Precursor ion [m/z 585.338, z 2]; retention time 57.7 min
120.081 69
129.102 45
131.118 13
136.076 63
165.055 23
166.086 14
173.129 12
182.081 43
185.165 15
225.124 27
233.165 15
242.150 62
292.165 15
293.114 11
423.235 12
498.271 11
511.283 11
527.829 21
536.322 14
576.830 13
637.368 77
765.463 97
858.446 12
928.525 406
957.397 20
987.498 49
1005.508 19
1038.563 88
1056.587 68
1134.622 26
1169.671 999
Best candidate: IQYKTLRTF, high, 99%
Intensity explained: 82% | Bond coverage: 7 of 8 | Residues whose order the peaks leave open: R7-T8
Marked peaks: y1 = 166.086, y3 = 423.235, y4 = 536.322, y5 = 637.368, y6 = 765.463, y7 = 928.525, y8 = 1056.587, b2 = 242.150, b2-NH3 = 225.124, prec-NH3++ = 576.830, prec = 1169.671, int. YK = 292.165, Imm-F = 120.081, Imm-Y = 136.076

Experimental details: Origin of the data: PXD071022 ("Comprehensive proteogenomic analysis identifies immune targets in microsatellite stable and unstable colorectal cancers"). The biological source of the sample is Homo sapiens. Conditions of this sample: material: primary tumor tissue (colon); clinical group: colorectal adenocarcinoma; extract: HLA class I peptides (W6/32 immunoprecipitation). The peptides under study were measured in the absence of a protease digestion step. Instrument: Orbitrap Ascend.